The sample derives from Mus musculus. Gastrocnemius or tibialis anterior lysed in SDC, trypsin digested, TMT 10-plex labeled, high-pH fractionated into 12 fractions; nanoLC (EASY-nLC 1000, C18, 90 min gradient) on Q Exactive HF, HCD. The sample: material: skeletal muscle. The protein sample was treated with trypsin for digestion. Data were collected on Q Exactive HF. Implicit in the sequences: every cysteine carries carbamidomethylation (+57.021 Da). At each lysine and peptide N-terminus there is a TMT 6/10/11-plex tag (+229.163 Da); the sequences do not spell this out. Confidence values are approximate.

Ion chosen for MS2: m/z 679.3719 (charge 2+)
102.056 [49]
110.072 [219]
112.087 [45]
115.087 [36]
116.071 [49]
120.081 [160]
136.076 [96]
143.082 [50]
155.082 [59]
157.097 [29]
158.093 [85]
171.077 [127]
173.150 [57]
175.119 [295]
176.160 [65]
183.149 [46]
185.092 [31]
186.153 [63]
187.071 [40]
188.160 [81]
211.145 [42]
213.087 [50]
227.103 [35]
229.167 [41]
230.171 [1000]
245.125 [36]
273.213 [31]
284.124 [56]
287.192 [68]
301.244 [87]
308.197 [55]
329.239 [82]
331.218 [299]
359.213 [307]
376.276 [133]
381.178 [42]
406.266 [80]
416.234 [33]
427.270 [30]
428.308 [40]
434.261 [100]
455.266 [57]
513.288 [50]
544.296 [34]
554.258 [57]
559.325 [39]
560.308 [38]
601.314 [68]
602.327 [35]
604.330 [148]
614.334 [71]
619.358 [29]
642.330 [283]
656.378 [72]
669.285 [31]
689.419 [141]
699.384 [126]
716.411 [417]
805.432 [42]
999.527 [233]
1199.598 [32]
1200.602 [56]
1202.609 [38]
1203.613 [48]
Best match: EPGEPPLFSR, probability 0.99
Chemical formula: C59[13C]4H97N14[15N]O18 | Calculated mass: 1356.7241 Da | Precursor mass error: +3.8 ppm | Explained intensity: 58% | Protein: Striated muscle-specific serine/threonine-protein kinase (Speg, Q62407) | Protein positions: 534-543 | Order not shown by the fragments: P2-G3, P6-S9
Annotation:
- whole tag, 230.171
- y6, 716.411
- b1, 359.213
- a1, 331.218
- y1, 175.119
- b4, 642.330
- y9, 999.527
- immonium F, 120.081
- y6-NH3, 699.384
- y1-NH3, 158.093
- a4, 614.334
- int. PPLF, 455.266
- int. PGE, 284.124
- int. PPL, 308.197
- b3, 513.288
- immonium E, 102.056
- immonium R-NH3, 112.087
- int. PGEP, 381.178
- y2-NH3, 245.125
- y5-NH3, 602.327
- y5, 619.358